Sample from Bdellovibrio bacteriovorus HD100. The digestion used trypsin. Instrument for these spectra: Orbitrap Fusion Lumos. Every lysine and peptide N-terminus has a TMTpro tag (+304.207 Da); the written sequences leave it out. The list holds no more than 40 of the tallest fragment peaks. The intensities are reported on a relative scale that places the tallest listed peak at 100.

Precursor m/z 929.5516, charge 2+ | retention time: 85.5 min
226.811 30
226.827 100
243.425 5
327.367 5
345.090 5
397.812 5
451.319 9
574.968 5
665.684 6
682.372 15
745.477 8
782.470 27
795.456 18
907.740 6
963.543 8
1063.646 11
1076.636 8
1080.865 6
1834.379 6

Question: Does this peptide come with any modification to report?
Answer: No modifications to list.

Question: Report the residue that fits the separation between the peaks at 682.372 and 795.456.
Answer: Difference 113.084, in line with leucine or isoleucine (L/I) (residue mass 113.084).

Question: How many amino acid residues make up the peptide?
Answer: Residue count: 11.

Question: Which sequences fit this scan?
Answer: TFELPALPYAK (confident, 99%)

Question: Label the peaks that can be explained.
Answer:
y_4: 782.47
b_4: 795.46
b_3: 682.37
y_7: 1063.65
y_1: 451.32
b_6: 963.54
b_7: 1076.64

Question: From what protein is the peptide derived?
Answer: Superoxide dismutase (B9G79_07175, A0A1Z3N7C8), residues 2 to 12.